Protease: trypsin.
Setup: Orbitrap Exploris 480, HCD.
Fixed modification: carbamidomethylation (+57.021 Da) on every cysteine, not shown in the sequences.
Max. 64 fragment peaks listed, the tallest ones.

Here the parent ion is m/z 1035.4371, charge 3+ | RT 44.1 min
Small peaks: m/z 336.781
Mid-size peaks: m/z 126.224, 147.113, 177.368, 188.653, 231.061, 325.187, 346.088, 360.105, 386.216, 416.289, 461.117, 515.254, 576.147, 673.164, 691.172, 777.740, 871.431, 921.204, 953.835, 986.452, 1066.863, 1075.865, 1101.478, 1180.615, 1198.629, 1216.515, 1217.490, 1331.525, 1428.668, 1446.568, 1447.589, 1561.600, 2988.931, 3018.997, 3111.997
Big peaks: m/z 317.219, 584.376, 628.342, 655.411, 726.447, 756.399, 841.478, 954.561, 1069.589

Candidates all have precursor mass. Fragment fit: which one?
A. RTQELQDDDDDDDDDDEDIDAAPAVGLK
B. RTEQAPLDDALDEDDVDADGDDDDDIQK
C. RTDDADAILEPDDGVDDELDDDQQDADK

RTQELQDDDDDDDDDDEDIDAAPAVGLK, choice A. Matched b and y ion counts: 24 for A, 2 for B and 1 for C.

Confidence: 0.99
Annotated peaks: {"147.11": "y1", "317.22": "y3", "416.29": "y4", "584.38": "y6", "655.41": "y7", "726.45": "y8", "841.48": "y9", "954.56": "y10", "1069.59": "y11", "1198.63": "y12", "1428.67": "y14", "386.22": "b3", "515.25": "b4", "628.34": "b5", "756.40": "b6", "871.43": "b7", "986.45": "b8", "1101.48": "b9", "1216.52": "b10", "1331.53": "b11", "1446.57": "b12", "1561.60": "b13", "953.84": "b16 2+", "1075.87": "b18 2+", "1180.62": "y12-H2O", "1066.86": "b18-H2O 2+", "231.06": "int(DD)", "325.19": "int(PAVG)", "346.09": "int(DDD)", "360.11": "int(DDE)", "461.12": "int(DDDD)"}